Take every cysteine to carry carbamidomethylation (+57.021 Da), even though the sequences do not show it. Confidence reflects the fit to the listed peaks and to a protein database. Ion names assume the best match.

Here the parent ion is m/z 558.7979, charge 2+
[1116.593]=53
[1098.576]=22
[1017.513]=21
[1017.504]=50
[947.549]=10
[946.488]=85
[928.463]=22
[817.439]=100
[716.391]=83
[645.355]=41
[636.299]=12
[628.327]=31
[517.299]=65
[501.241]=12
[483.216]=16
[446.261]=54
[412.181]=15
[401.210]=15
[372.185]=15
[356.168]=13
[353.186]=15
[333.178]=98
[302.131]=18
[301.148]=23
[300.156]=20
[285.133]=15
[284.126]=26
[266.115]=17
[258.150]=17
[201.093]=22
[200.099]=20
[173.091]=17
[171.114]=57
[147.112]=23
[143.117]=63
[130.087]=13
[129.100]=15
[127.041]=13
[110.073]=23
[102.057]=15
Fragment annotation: 130.087 = y1-NH3, 143.117 = a2, 147.112 = y1, 171.114 = b2, 173.091 = internal TA, 300.156 = b3, 333.178 = y3, 372.185 = internal TAQA, 401.210 = b4, 446.261 = y4, 517.299 = y5, 628.327 = y6-NH3, 645.355 = y6, 716.391 = y7, 817.439 = y8, 928.463 = y9-H2O, 946.488 = y9, 1017.513 = y10, 1116.593 = precursor
Potential peptides: {"VAETAQAIGEK": 0.99}
Molecular formula: C47H81N13O18 | Calculated mass: 1115.5823 Da | Precursor mass error: -0.9 ppm | Matched intensity: 69% | Bond coverage: 9 of 10 | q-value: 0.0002 | Observed mass: 1115.581 Da | Residues the ladder does not order: G9-E10

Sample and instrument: The sample: organism: Hordeum vulgare; material: seed embryo; extract: phosphopeptide enrichment (HAMMOC). Cleavage enzyme: trypsin. The mass spectrometer used for acquisition was TripleTOF 5600.